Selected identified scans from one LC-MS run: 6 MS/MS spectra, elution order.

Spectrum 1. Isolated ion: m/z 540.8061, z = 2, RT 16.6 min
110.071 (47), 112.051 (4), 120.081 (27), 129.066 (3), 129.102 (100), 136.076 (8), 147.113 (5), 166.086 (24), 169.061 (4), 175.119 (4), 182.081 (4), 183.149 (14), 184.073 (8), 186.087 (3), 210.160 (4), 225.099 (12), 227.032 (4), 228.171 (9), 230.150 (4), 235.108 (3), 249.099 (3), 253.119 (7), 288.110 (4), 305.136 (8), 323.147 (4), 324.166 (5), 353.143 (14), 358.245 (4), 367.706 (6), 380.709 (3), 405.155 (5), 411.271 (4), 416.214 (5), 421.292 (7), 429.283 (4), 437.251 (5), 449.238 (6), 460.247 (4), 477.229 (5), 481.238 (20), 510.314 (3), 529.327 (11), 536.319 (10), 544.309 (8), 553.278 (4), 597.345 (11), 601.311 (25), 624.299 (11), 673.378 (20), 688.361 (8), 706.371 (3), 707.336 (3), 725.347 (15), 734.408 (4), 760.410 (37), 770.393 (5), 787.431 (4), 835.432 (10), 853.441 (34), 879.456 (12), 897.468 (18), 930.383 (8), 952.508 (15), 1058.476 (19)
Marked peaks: 166.086 is y1 +F, 253.119 is y2 +S, 624.299 is y6, 725.347 is y7 +T, 853.441 is y8 +K, 952.508 is y9 +V, 228.171 is b2 +KV, 235.108 is y2-H2O, 707.336 is y7-H2O, 835.432 is y8-H2O, 210.160 is b2-H2O, 358.245 is int KTK, 416.214 is int TKAD, 429.283 is int KTKA, 120.081 is Imm-F
Rank 1: KVKTKADGSF
Confidence in the match: 99%
Lower-ranked matches: none in contention
Modifications: none; Formula: C48H81N13O15; Residues the ladder does not order: K5-G8
Another precursor seems to contribute: GQHSHVVRY (2+, m/z 541.78): 182.081 is y1, 186.087 is b2, 323.147 is b3, 437.251 is y3, 536.319 is y4, 673.378 is y5, 760.410 is y6, 897.468 is y7

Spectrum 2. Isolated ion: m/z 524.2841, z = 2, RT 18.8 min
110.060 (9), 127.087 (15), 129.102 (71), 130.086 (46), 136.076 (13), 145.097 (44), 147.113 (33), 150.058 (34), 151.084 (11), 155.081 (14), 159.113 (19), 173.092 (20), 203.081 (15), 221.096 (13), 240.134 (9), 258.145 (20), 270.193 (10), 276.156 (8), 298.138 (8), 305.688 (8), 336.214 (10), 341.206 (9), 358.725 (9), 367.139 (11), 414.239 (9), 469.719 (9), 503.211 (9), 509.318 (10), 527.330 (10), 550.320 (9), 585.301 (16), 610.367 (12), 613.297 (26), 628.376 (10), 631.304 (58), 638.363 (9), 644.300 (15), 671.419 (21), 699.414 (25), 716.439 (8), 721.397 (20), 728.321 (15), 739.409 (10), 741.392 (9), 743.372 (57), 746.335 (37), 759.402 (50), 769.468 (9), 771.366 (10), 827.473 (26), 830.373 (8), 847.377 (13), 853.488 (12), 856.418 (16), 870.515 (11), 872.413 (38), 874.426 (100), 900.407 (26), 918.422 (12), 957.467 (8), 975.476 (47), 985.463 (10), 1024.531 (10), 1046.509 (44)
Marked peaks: 150.058 is y1 +M, 221.096 is y2 +A, 270.193 is b2 +RI, 527.330 is b4 +KE, 628.376 is b5 +T, 699.414 is b6 +A, 827.473 is b7 +Q, 414.239 is b7 2+, 874.426 is y8-NH3, 509.318 is b4-H2O, 610.367 is b5-H2O, 305.688 is b5-H2O 2+, 341.206 is b6-H2O 2+, 671.419 is a6
Rank 1: RIKETAQAM
Confidence in the match: 99%
Lower-ranked matches: none in contention
Modifications: none; Formula: C43H78N14O14S; Species: Homo sapiens; Residues the ladder does not order: R1-I2, K3-E4

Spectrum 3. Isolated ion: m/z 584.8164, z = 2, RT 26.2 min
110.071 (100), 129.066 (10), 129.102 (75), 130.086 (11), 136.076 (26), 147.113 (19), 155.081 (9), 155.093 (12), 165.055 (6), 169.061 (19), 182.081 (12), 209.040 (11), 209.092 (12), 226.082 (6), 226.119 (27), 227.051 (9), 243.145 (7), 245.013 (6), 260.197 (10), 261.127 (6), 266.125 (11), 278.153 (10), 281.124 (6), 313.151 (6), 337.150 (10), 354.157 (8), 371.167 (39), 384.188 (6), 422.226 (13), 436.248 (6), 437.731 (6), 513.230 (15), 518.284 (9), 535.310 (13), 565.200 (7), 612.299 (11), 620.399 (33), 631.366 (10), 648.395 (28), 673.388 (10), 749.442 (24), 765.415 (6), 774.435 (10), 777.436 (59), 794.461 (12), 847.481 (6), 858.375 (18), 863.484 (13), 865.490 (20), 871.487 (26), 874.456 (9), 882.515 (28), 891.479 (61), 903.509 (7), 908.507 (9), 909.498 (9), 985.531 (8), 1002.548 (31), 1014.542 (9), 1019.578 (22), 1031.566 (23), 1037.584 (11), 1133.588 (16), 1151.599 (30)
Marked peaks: 278.153 is y2 +KM, 903.509 is y7, 1031.566 is y8 +Q, 266.125 is b2 +HQ, 422.226 is b3 +R, 535.310 is b4 +L, 648.395 is b5 +L, 777.436 is b6 +E, 891.479 is b7 +N, 1019.578 is b8 +K, 1014.542 is y8-NH3, 518.284 is b4-NH3, 631.366 is b5-NH3, 874.456 is b7-NH3, 437.731 is b7-NH3 2+, 1002.548 is b8-NH3, 620.399 is a5, 749.442 is a6, 863.484 is a7, 110.071 is Imm-H
Rank 1: HQRLLENKM
Confidence in the match: 99%
Lower-ranked matches: none in contention
Modifications: none; Formula: C49H85N17O14S; Species: Homo sapiens; Residues the ladder does not order: none
Another precursor seems to contribute: GQNPTNAEVLK (2+, m/z 585.81): 147.113 is y1, 260.197 is y2, 673.388 is y6, 774.435 is y7, 871.487 is y8, 985.531 is y9

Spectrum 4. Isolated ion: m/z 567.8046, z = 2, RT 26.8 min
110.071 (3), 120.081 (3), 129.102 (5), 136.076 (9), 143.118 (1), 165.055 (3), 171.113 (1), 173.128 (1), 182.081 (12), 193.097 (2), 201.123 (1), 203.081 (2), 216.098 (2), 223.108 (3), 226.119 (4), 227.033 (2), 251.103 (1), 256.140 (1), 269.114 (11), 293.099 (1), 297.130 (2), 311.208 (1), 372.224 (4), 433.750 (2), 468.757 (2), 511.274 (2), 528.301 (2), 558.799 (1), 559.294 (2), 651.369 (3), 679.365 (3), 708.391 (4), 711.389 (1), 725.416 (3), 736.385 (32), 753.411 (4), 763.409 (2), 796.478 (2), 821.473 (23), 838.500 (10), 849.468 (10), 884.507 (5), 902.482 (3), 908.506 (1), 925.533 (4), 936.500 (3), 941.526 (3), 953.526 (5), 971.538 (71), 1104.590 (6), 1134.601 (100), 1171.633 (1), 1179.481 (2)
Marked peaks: 182.081 is y1 +Y, 269.114 is y2 +S, 763.409 is y7, 216.098 is b2 +SQ, 528.301 is b4 +RR, 753.411 is b7 +PAG, 433.750 is b8 2+ +I, 953.526 is b9 +S, 251.103 is y2-H2O, 902.482 is y8-NH3, 511.274 is b4-NH3, 679.365 is b6-NH3, 736.385 is b7-NH3, 849.468 is b8-NH3, 936.500 is b9-NH3, 468.757 is b9-NH3 2+, 725.416 is a7, 925.533 is a9, 558.799 is parent-H2O 2+, 559.294 is parent-NH3 2+, 1134.601 is parent, 226.119 is int PAG, 136.076 is Imm-Y
Rank 1: SQRRPAGISY
Confidence in the match: 99%
Lower-ranked matches: none in contention
Modifications: none; Formula: C48H79N17O15; Species: Homo sapiens; Residues the ladder does not order: S1-Q2, P5-G7

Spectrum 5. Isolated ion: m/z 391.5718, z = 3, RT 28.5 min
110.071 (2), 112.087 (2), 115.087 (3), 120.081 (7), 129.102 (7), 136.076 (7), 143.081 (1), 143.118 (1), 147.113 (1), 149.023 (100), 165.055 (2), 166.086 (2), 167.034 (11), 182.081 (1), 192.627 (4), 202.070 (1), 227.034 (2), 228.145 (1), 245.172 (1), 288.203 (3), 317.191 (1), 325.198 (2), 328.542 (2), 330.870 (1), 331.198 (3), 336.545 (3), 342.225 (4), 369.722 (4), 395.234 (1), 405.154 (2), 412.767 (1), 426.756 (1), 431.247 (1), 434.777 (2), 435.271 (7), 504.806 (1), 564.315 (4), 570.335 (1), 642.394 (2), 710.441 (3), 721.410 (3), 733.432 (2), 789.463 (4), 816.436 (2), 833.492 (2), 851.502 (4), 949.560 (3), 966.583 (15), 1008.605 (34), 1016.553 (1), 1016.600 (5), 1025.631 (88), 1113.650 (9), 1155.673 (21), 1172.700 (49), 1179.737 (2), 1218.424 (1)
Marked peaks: 166.086 is y1 +F, 435.271 is y3 +LR, 564.315 is y4 +E, 789.463 is y6 +PK, 395.234 is y6 2+, 1016.600 is y8 +AR, 228.145 is b2 +RA, 192.627 is b3 2+ +R, 369.722 is b6 2+ +PKE, 721.410 is b6-NH3, 1172.700 is parent, 112.087 is Imm-R-NH3, 120.081 is Imm-F
Rank 1: RARPKELRF
Confidence in the match: 90%
Lower-ranked matches: none in contention
Modifications: none; Formula: C52H89N19O12; Species: Homo sapiens; Residues the ladder does not order: P4-K5, L7-R8

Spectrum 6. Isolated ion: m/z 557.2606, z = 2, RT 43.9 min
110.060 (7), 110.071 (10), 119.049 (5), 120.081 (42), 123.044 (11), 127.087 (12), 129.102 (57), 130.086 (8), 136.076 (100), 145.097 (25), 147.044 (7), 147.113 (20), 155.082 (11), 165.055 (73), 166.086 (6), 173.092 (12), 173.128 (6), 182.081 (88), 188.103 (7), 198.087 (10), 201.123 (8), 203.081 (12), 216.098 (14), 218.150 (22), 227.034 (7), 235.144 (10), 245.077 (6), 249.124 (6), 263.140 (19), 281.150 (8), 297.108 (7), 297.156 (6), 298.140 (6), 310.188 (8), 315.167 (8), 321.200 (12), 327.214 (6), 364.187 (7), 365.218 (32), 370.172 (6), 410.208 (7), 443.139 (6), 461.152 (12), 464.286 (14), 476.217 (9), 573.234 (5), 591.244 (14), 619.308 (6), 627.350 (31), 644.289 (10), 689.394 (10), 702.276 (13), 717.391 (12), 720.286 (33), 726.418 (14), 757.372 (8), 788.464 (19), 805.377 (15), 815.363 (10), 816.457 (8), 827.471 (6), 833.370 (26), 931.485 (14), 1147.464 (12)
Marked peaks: 182.081 is y1 +Y, 281.150 is y2 +V, 476.217 is b4, 591.244 is b5 +D, 720.286 is b6 +E, 833.370 is b7 +L, 263.140 is y2-H2O, 573.234 is b5-H2O, 702.276 is b6-H2O, 815.363 is b7-H2O, 805.377 is a7, 461.152 is int TDDE, 136.076 is Imm-Y
Rank 1: KMTDDELVY
Confidence in the match: 99%
Lower-ranked matches: none in contention
Modifications: none; Formula: C48H76N10O18S; Species: Homo sapiens; Residues the ladder does not order: K1-D4
Another precursor seems to contribute: ATNTVYVFAK (2+, m/z 557.30): 147.113 is y1, 173.092 is b2, 218.150 is y2, 365.218 is y3, 464.286 is y4, 627.350 is y5, 726.418 is y6, 827.471 is y7

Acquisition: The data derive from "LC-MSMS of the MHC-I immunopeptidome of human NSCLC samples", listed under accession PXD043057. Species sampled: Homo sapiens. Experimental condition: material: lung tumor tissue; clinical group: non-small cell lung carcinoma; extract: MHC class I immunoprecipitation (W6/32), eluted peptides. No protease digestion was performed before the peptides were measured. Instrument: orbitrap.